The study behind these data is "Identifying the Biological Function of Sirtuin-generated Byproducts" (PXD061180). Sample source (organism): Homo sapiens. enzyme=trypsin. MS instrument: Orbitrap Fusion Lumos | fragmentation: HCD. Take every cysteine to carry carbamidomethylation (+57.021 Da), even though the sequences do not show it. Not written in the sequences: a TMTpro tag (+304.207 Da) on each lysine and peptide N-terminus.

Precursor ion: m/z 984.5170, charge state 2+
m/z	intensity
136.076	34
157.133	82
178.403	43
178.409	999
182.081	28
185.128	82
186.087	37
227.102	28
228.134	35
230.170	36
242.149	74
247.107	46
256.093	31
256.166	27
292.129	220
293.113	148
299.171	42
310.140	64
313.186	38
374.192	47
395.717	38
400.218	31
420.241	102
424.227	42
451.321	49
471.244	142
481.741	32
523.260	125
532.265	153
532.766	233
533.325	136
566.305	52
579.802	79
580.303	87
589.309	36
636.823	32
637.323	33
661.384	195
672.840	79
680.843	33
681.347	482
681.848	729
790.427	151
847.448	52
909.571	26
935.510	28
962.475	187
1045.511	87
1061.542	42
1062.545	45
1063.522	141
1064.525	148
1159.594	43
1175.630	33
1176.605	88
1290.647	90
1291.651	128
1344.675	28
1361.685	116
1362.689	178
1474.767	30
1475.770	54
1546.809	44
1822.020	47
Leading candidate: DIQEGDTLNAIALQY
Confidence: secure
Alternatives: none
Mods: only the fixed ones | Chemical formula: C80[13C]7H139N19[15N]2O30 | Calculated mass: 1967.0172 Da | Mass error: +1.1 ppm | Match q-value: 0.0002 | Source protein: LysM and putative peptidoglycan-binding domain-containing protein 3 (LYSMD3, Q7Z3D4) | Organism: Homo sapiens | Neutral mass: 1967.019 Da
Identified fragments: 136.076 imm Y; 182.081 y_1; 256.166 int AIA; 292.129 y_2-H2O; 293.113 y_2-NH3; 299.171 int LNA; 310.140 y_2; 313.186 int ALQ; 400.218 int TLNA; 420.241 b_1; 533.325 b_2; 661.384 b_3; 790.427 b_4; 847.448 b_5; 962.475 b_6; 1045.511 b_7-H2O; 1063.522 b_7; 1064.525 b_7 isotope; 1176.605 b_8; 1290.647 b_9; 1291.651 b_9 isotope; 1361.685 b_10; 1362.689 b_10 isotope; 1474.767 b_11